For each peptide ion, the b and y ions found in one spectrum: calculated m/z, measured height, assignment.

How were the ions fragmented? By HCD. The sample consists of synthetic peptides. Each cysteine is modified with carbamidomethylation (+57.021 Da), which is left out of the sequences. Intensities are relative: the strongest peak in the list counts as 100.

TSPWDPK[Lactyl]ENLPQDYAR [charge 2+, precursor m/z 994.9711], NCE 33
175.119:14 [y_1] | 189.087:1 [b_2] | 246.156:3 [y_2] | 286.140:1 [b_3] | 409.219:18 [y_3]
524.246:2 [y_4] | 587.246:2 [b_5] | 652.305:2 [y_5] | 701.852:20 [y_11++] | 749.358:55 [y_6]
759.365:2 [y_12++] | 862.442:10 [y_7] | 900.931:10 [y_14++] | 976.485:21 [y_8] | 1105.527:19 [y_9]
1305.643:8 [y_10] | 1402.696:100 [y_11] | 1517.723:20 [y_12] | 1703.802:2 [y_13] | 1814.823:1 [b_15]

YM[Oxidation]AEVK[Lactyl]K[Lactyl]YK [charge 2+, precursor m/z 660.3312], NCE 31
147.113:100 [y_1] | 310.176:14 [y_2] | 311.106:40 [b_2] | 382.143:17 [b_3] | 405.242:1 [y_5++]
510.292:25 [y_3] | 511.186:5 [b_4] | 578.800:1 [y_8++] | 710.408:21 [y_4] | 809.477:17 [y_5]
938.519:14 [y_6] | 1009.556:59 [y_7] | 1156.592:2 [y_8] | 1173.550:2 [b_8]

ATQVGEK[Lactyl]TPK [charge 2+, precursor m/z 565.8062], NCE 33
147.113:6 [y_1] | 173.092:11 [b_2] | 244.166:40 [y_2] | 301.151:17 [b_3] | 345.213:15 [y_3]
366.200:4 [y_6++] | 400.219:4 [b_4] | 415.735:1 [y_7++] | 479.764:1 [y_8++] | 530.288:1 [y_9++]
545.329:16 [y_4] | 586.283:1 [b_6] | 674.372:7 [y_5] | 731.393:100 [y_6] | 830.462:60 [y_7]
887.447:1 [b_8] | 958.520:13 [y_8]

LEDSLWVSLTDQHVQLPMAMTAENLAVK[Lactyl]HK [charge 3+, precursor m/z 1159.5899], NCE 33
147.113:16 [y_1] | 243.134:41 [b_2] | 284.172:34 [y_2] | 358.161:28 [b_3] | 445.193:36 [b_4]
484.288:47 [y_3] | 541.304:8 [y_9++] | 558.277:14 [b_5] | 583.356:24 [y_4] | 654.393:26 [y_5]
744.356:17 [b_6] | 767.477:10 [y_6] | 806.913:6 [y_14++] | 843.425:12 [b_7] | 863.455:5 [y_15++]
881.520:18 [y_7] | 1010.563:15 [y_8] | 1045.548:6 [y_18++] | 1081.600:23 [y_9] | 1182.648:21 [y_10]
1313.688:12 [y_11] | 1317.673:13 [y_23++] | 1367.207:20 [y_24++] | 1384.725:20 [y_12] | 1387.674:6 [b_12]
1460.246:12 [y_25++] | 1612.819:100 [y_14] | 1623.801:10 [b_14] | 1725.903:17 [y_15] | 1853.961:16 [y_16]
1953.030:7 [y_17]

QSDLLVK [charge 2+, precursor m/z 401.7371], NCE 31
147.113:100 [y_1] | 216.098:3 [b_2] | 246.181:62 [y_2] | 294.192:1 [y_5++] | 331.125:1 [b_3]
337.708:2 [y_6++] | 359.265:50 [y_3] | 444.209:1 [b_4] | 472.349:16 [y_4] | 557.293:1 [b_5]
587.376:22 [y_5] | 674.408:14 [y_6]

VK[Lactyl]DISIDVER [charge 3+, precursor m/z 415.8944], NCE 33
175.119:53 [y_1] | 300.192:2 [b_2] | 304.162:29 [y_2] | 403.230:100 [y_3] | 415.219:1 [b_3]
416.232:4 [y_7++] | 518.257:22 [y_4] | 631.341:17 [y_5] | 718.373:2 [y_6]

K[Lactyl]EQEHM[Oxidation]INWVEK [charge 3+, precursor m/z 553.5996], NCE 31
147.113:100 [y_1] | 276.155:42 [y_2] | 330.166:41 [b_2] | 362.667:53 [b_5++] | 375.224:27 [y_3]
436.184:34 [b_6++] | 458.225:16 [b_3] | 492.726:6 [b_7++] | 536.766:26 [y_8++] | 549.748:40 [b_8++]
561.303:20 [y_4] | 587.267:18 [b_4] | 642.788:10 [b_9++] | 665.316:25 [y_10++] | 675.346:52 [y_5]
692.322:6 [b_10++] | 724.326:16 [b_5] | 729.838:37 [y_11++] | 756.843:3 [b_11++] | 788.430:26 [y_6]
871.361:4 [b_6] | 935.466:17 [y_7] | 984.445:10 [b_7] | 1072.524:2 [y_8] | 1098.488:11 [b_8]
1201.567:1 [y_9] | 1284.568:4 [b_9]

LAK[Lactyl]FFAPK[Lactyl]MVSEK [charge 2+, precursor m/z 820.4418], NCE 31
147.113:48 [y_1] | 185.128:32 [b_2] | 363.187:22 [y_3] | 385.245:100 [b_3] | 462.256:13 [y_4]
481.255:4 [y_8++] | 532.313:8 [b_4] | 593.296:11 [y_5] | 679.381:2 [b_5] | 728.381:1 [y_11++]
747.389:13 [b_12++] | 763.900:2 [y_12++] | 793.412:4 [y_6] | 890.465:68 [y_7] | 961.502:43 [y_8]
1047.587:1 [b_8] | 1108.571:23 [y_9] | 1255.639:24 [y_10] | 1526.792:2 [y_12]

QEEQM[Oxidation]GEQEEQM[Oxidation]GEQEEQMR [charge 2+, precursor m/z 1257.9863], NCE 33
175.119:100 [y_1] | 258.108:16 [b_2] | 306.159:31 [y_2] | 692.303:14 [y_5]

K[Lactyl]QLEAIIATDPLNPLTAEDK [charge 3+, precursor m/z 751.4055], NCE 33
147.113:26 [y_1] | 262.140:26 [y_2] | 329.182:48 [b_2] | 442.266:19 [b_3] | 462.219:30 [y_4]
549.295:28 [y_10++] | 563.267:39 [y_5] | 642.346:56 [b_5] | 755.430:100 [b_6] | 773.404:100 [y_7]
887.447:73 [y_8] | 1097.584:97 [y_10]

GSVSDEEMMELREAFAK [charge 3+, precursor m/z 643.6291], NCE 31
145.061:18 [b_2] | 147.113:85 [y_1] | 183.113:6 [y_3++] | 218.150:37 [y_2] | 244.129:13 [b_3]
331.161:19 [b_4] | 361.203:2 [y_6++] | 365.218:11 [y_3] | 417.745:6 [y_7++] | 436.255:7 [y_4]
482.267:1 [y_8++] | 547.787:5 [y_9++] | 565.298:4 [y_5] | 613.307:23 [y_10++] | 677.828:8 [y_11++]
721.399:6 [y_6] | 742.350:39 [y_12++] | 799.863:38 [y_13++] | 834.483:7 [y_7] | 843.379:100 [y_14++]
856.369:1 [b_15++] | 892.913:26 [y_15++] | 936.429:2 [y_16++] | 963.526:15 [y_8] | 1094.566:12 [y_9]
1225.607:7 [y_10] | 1354.649:2 [y_11]

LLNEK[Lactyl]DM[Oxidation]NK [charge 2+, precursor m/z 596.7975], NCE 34
147.113:29 [y_1] | 227.175:42 [b_2] | 261.156:6 [y_2] | 341.218:16 [b_3] | 408.191:23 [y_3]
523.218:30 [y_4] | 723.334:41 [y_5] | 852.377:28 [y_6] | 966.420:100 [y_7] | 1079.504:15 [y_8]

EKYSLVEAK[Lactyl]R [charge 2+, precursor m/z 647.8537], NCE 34
175.119:100 [y_1] | 258.145:4 [b_2] | 375.235:5 [y_2] | 508.240:2 [b_4] | 621.324:3 [b_5]
674.383:3 [y_5] | 787.467:5 [y_6] | 920.472:18 [b_8] | 1120.589:50 [b_9]